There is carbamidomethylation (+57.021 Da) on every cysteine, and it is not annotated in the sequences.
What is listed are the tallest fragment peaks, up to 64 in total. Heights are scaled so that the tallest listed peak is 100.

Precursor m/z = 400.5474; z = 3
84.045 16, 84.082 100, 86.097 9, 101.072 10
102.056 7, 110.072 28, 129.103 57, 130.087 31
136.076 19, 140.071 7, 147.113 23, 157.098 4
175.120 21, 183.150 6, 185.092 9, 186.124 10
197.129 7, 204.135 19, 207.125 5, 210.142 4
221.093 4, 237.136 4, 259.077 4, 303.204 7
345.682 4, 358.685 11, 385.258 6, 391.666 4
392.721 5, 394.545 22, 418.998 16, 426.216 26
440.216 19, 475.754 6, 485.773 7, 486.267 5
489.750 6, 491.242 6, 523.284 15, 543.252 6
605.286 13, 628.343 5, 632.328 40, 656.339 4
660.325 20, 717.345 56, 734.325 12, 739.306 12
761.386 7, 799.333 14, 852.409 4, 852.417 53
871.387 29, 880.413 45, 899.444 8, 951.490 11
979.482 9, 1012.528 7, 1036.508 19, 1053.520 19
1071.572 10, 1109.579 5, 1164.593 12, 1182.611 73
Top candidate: QTGRPHGYVGK
ID confidence: high
Other possibilities: -
Mods: none | Precursor error: -0.3 ppm | Explained intensity: 56% | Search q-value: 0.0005 | Protein's organism: Enterobacter cloacae | Observed mass: 1198.620 Da | Residues whose order the peaks leave open: T2-H6, G7-Y8
Peaks accounted for:
| m/z | ion |
|---|---|
| 84.045 | immonium Q-NH3 |
| 84.082 | immonium K-NH3 |
| 101.072 | a1 |
| 110.072 | immonium H |
| 129.103 | y1-H2O |
| 130.087 | y1-NH3 |
| 136.076 | immonium Y |
| 147.113 | y1 |
| 186.124 | y2-H2O |
| 204.135 | y2 |
| 303.204 | y3 |
| 358.685 | b7-H2O²⁺ |
| 394.545 | p-H2O³⁺ |
| 426.216 | b4-NH3 |
| 440.216 | b8-H2O²⁺ |
| 489.750 | b9-H2O²⁺ |
| 523.284 | y5 |
| 660.325 | b6-NH3 |
| 717.345 | b7-NH3 |
| 880.413 | b8-NH3 |
| 979.482 | b9-NH3 |
| 1036.508 | b10-NH3 |
| 1053.520 | b10 |
| 1071.572 | y10 |

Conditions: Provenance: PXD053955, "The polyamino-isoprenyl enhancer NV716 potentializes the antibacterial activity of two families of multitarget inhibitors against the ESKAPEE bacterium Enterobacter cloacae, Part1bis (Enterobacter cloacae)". Species sampled: Enterobacter cloacae. The sample: strain: ATCC 23355; material: cell lysate; extract: streptavidin enrichment of click-labelled proteins. Digestion enzyme: trypsin. The instrument used was Q Exactive Plus. Peaks come from MaxQuant's processed lists, in which most multiply charged fragments are given as 1+.